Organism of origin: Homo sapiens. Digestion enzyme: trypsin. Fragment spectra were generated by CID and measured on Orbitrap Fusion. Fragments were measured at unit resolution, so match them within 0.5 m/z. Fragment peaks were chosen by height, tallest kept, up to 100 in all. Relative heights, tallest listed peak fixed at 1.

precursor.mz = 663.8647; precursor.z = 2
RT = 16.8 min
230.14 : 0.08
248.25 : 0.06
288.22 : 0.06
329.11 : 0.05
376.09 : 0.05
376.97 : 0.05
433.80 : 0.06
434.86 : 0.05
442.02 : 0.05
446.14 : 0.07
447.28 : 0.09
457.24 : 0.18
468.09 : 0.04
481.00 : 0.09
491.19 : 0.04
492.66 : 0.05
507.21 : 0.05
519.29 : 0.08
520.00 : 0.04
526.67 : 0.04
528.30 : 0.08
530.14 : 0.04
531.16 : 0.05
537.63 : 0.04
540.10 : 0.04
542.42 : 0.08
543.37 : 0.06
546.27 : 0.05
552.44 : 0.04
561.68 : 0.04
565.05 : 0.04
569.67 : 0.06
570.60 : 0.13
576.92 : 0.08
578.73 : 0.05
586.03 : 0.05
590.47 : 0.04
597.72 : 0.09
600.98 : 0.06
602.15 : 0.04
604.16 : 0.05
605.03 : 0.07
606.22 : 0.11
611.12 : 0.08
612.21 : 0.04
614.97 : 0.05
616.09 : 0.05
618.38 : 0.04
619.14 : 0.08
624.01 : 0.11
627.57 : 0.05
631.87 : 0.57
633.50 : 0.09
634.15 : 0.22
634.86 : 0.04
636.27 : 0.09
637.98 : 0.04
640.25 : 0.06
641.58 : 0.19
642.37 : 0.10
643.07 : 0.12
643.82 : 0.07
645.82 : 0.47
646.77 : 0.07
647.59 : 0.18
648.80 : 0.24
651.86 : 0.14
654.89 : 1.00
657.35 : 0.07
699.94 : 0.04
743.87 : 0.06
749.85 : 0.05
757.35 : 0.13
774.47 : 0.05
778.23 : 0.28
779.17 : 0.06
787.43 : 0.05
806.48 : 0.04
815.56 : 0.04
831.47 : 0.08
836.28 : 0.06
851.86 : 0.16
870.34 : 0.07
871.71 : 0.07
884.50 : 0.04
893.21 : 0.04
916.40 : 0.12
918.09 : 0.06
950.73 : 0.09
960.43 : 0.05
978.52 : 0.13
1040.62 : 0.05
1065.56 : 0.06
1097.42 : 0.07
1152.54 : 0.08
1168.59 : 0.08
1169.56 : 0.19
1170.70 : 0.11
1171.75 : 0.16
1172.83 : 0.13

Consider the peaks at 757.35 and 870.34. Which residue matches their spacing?
The residue mass of leucine or isoleucine (L/I) is 113.08, which matches the gap of 112.99.

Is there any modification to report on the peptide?
Yes (a TMT 6/10/11-plex tag on the N-terminus and acetylation on K2).

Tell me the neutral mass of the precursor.
Neutral mass = 2 × (m/z − 1.00728) = 1325.715 Da.

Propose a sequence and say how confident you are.
[+229.1629]-GK[+42.0106]LSSSFSSR
Match probability: 99%

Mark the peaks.
654.89 (precursor-H2O++) | 457.24 (b2) | 757.35 (y7) | 570.60 (b3) | 978.52 (b7) | 1152.54 (b9) | 831.47 (b6) | 542.42 (a3) | 657.35 (b4) | 870.34 (y8) | 640.25 (b4-NH3) | 1065.56 (b8) | 1040.62 (y9) | 960.43 (b7-H2O) | 552.44 (b3-H2O)

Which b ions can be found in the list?
b2, b3, b4, b6, b7, b8 and b9.

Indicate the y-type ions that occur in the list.
y7, y8 and y9.

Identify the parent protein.
Bromodomain adjacent to zinc finger domain protein 1A (BAZ1A, Q9NRL2), residues 1276 to 1285.

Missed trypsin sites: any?
There are none.